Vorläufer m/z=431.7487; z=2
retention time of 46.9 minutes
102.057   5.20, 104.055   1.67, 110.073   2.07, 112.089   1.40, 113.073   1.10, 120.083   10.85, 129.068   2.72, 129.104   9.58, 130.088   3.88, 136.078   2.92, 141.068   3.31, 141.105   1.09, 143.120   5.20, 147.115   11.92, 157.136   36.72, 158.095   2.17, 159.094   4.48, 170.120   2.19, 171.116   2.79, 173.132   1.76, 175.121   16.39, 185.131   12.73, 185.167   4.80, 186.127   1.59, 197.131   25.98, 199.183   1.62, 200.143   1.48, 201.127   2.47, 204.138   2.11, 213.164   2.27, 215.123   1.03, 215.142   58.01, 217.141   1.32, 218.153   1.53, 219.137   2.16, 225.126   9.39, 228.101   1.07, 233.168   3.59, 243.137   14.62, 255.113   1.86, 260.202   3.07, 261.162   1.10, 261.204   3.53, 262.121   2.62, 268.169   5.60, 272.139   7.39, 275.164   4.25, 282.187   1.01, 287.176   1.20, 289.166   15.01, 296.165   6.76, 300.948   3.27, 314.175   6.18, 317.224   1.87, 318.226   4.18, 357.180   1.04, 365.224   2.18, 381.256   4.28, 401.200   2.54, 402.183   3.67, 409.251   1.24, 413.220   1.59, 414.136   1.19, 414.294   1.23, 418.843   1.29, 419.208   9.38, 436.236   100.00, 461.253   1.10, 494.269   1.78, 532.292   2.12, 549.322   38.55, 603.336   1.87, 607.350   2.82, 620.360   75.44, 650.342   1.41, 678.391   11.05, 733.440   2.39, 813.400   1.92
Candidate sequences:
* ELAIFNR [99%]
Modifications: none
Chemical formula: C39H63N11O11
Monoisotopic mass: 861.4709 Da
Precursor mass error: +13.9 ppm
Intensity explained: 72%
Bond coverage: 6 of 6
Measured neutral mass: 861.483 Da
Peak annotations:
m/z 175.121: y1
m/z 289.166: y2
m/z 436.236: y3
m/z 549.322: y4
m/z 275.164: y4^2
m/z 620.360: y5
m/z 733.440: y6
m/z 243.137: b2
m/z 314.175: b3
m/z 158.095: y1-NH3
m/z 272.139: y2-NH3
m/z 419.208: y3-NH3
m/z 532.292: y4-NH3
m/z 603.336: y5-NH3
m/z 225.126: b2-H2O
m/z 296.165: b3-H2O
m/z 409.251: b4-H2O
m/z 102.057: a1
m/z 215.142: a2
m/z 157.136: int LA-CO
m/z 185.131: int LA
m/z 233.168: int IF-CO
m/z 261.162: int IF
m/z 262.121: int FN
m/z 112.089: immonium R-NH3
m/z 120.083: immonium F

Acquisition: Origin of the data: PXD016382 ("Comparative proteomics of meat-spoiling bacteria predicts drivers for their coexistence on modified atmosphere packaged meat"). Protease used: trypsin. The peptide ions were fragmented by HCD; the mass spectrometer was Q Exactive HF-X.